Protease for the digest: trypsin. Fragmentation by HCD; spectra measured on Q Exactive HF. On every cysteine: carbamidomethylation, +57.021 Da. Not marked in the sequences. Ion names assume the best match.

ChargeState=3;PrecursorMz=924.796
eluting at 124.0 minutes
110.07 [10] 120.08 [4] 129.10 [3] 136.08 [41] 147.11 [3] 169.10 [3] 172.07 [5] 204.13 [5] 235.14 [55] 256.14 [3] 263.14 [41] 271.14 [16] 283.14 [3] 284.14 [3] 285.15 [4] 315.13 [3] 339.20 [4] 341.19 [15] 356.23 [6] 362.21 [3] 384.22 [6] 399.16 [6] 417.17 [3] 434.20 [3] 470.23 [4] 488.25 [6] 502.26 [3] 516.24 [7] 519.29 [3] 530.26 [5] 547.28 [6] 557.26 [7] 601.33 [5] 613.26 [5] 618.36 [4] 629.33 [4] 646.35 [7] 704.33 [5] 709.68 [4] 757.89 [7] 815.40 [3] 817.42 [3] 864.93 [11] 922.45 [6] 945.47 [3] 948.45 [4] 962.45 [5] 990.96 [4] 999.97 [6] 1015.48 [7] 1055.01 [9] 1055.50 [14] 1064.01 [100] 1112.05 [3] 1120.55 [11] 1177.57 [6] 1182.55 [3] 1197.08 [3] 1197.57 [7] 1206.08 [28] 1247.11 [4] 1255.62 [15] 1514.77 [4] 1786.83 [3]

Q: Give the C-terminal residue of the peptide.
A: Lysine, i.e. K.

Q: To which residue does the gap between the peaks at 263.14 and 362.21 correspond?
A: The match is valine (V): gap 99.07, residue mass 99.07.

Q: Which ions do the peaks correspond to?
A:
147.11: y1
204.13: y2
341.19: y3
470.23: y4
557.26: y5
704.33: y6
817.42: y7
945.47: y8
1514.77: y13
757.89: y13²⁺
815.40: y14²⁺
864.93: y15²⁺
922.45: y16²⁺
1015.48: y17²⁺
1064.01: y18²⁺
1120.55: y19²⁺
1177.57: y20²⁺
1206.08: y21²⁺
1255.62: y22²⁺
263.14: b2
362.21: b3
646.35: b6
129.10: y1-H2O
1055.01: y18-H2O²⁺
1055.50: y18-NH3²⁺
1112.05: y19-NH3²⁺
1197.08: y21-H2O²⁺
1197.57: y21-NH3²⁺
1247.11: y22-NH3²⁺
516.24: b5-NH3
629.33: b6-NH3
235.14: a2
618.36: a6
172.07: internal GN
256.14: internal PW-CO
271.14: internal VGN
284.14: internal PW
285.15: internal GNL
384.22: internal VGNL
399.16: internal PWD
434.20: internal YVGN
613.26: internal PWDVD
110.07: imm H
120.08: imm F
136.08: imm Y

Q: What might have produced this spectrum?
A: VYVGNLPWDVDNGRLEQLFSEHGK (0.99)

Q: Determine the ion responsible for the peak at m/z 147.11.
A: The peak at m/z 147.11 belongs to y1, i.e. the last residue (K), charge 1+.

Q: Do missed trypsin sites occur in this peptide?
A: 1: after R14.

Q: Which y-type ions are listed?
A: y1, y2, y3, y4, y5, y6, y7, y8, y13, y14, y15, y16, y17, y18, y19, y20, y21 and y22.